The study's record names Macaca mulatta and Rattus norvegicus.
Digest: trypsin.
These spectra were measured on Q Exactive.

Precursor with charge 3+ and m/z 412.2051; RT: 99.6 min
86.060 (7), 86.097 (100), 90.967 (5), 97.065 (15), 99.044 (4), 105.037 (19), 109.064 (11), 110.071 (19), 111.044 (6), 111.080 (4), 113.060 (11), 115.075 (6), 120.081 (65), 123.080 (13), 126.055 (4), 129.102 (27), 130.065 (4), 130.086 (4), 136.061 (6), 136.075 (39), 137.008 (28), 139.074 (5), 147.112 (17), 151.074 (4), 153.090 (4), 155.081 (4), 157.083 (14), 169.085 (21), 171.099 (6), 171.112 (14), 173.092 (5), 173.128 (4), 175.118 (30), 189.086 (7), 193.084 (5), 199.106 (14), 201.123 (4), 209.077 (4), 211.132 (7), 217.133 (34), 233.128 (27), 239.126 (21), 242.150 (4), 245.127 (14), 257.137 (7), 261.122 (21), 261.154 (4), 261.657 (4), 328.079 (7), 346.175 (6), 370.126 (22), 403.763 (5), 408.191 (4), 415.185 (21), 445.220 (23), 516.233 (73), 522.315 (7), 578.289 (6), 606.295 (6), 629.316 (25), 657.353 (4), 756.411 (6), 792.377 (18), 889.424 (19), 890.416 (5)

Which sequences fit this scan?
  TPFPYITCHR: 0.99

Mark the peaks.
immonium L/I 86.097 | immonium H 110.071 | immonium F 120.081 | immonium Y 136.075 | a(2) 171.112 | y(1) 175.118 | b(2) 199.106 | int PF-CO 217.133 | int PY-CO 233.128 | int PF 245.127 | int PY 261.122 | b(3) 346.175 | int FPY 408.191 | y(3) 415.185 | y(7)++ 445.220 | y(4) 516.233 | b(5) 606.295 | y(5) 629.316 | y(6) 792.377 | y(7) 889.424